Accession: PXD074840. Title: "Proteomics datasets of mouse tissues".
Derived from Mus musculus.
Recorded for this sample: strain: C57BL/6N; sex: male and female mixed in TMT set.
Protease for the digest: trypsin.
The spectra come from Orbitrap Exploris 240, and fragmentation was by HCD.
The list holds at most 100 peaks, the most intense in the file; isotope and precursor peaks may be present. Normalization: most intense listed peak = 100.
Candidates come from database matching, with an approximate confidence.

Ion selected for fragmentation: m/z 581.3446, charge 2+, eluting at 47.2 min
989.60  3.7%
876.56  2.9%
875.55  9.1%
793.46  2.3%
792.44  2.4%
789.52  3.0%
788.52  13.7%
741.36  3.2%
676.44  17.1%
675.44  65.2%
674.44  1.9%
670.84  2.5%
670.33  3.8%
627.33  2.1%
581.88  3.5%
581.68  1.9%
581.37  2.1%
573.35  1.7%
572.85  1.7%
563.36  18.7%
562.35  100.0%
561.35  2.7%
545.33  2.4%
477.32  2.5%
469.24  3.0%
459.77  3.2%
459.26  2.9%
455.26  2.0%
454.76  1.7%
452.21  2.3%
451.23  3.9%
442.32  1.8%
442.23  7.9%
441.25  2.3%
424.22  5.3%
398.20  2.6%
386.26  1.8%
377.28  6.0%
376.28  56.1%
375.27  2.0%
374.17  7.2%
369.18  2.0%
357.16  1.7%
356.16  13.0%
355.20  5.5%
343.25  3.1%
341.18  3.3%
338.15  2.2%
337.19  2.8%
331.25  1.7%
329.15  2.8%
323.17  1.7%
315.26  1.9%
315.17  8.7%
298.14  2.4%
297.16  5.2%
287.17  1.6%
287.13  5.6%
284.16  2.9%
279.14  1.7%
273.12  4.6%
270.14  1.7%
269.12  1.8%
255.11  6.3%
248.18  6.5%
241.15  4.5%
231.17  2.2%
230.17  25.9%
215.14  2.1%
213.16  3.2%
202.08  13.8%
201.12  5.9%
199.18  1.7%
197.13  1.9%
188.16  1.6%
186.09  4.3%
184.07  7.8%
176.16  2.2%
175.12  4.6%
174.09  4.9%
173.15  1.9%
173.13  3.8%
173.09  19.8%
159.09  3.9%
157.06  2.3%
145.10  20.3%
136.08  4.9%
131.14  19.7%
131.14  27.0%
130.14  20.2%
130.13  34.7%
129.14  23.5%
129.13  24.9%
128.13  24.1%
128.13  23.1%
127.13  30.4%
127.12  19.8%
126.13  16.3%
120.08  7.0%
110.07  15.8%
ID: TANSLLWK[TMT6plex] (prob. 0.99)
PTMs: a TMT 6/10/11-plex tag on K8; Calculated monoisotopic mass: 1160.6756 Da; Mass error: -0.9 ppm; From protein: Carboxylesterase 1D (Ces1d, Q8VCT4); Location: 375-382; Species: Mus musculus; Precursor neutral mass: 1160.675 Da
Peak labels: y2+ at 562.35, y3+ at 675.44, y1+ at 376.28, reporter ion at 130.13, reporter ion at 127.13, reporter ion at 131.14, whole tag at 230.17, reporter ion at 129.13, reporter ion at 128.13, reporter ion at 129.14, reporter ion at 128.13, a2+ at 145.10, reporter ion at 130.14, reporter ion at 127.12, b2+ at 173.09, reporter ion at 131.14, y2+ iso1 at 563.36, y3+ iso1 at 676.44, reporter ion at 126.13, int(NS) at 202.08, y4+ at 788.52, b4-H2O+ at 356.16, y5+ at 875.55, int(NSL) at 315.17, int(NS-H2O) at 184.07, b4+ at 374.17, int(ANS-H2O) at 255.11, y1+ iso1 at 377.28, int(SL) at 201.12, b3+ at 287.13, int(NSL-H2O) at 297.16, int(NS-CO) at 174.09, int(ANS) at 273.12, int(AN) at 186.09, imm(W) at 159.09, int(SL-CO) at 173.13, y6+ at 989.60, b5-H2O+ at 469.24, y4+ iso1 at 789.52, y5+ iso1 at 876.56, y2-NH3+ at 545.33, whole tag iso1 at 231.17, b3-H2O+ at 269.12, b4-H2O+ iso1 at 357.16